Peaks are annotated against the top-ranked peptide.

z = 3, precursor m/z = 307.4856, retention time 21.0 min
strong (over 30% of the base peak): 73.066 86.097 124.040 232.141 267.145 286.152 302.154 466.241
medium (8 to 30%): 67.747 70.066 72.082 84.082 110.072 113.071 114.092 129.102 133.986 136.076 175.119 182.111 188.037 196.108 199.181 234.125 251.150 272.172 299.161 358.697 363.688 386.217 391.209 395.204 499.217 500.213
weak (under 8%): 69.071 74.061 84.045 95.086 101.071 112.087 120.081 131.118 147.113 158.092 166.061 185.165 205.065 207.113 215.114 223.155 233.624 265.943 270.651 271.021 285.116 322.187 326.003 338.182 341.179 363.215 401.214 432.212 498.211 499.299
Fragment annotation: 175.119 = y1 | 232.141 = y2 | 395.204 = y3 | 466.241 = y4 | 233.624 = y4²⁺ | 302.154 = y5²⁺ | 358.697 = y6²⁺ | 432.212 = y7²⁺ | 205.065 = b2 | 158.092 = y1-NH3 | 215.114 = y2-NH3 | 391.209 = b4-CH4SO | 286.152 = p-CH4SO³⁺ | 322.187 = internal LHA | 86.097 = imm. L/I | 110.072 = imm. H | 112.087 = imm. R-NH3 | 136.076 = imm. Y
Hits:
#1 GM(ox)LHAYGR, very strong, 99%
Mods: oxidation on M2; Chemical formula: C39H61N13O11S; Calculated mass: 919.4334 Da; Mass error: +1.7 ppm; Explained intensity: 48%; Cleavages seen: 7 of 7; Protein's organism: Pristionchus pacificus; Neutral mass: 919.435 Da; Order not shown by the fragments: none

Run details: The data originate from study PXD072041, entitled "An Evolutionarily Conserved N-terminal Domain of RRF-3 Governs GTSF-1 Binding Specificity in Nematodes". Species listed for the study: Caenorhabditis briggsae and Pristionchus pacificus. Sample details: material: whole animals (gravid adults); genotype: wild type; treatment: IgG control (rabbit IgG); time: adult; extract: immunoprecipitation. Protease used: trypsin. The peptide ions were fragmented by HCD; the mass spectrometer was Q Exactive Plus.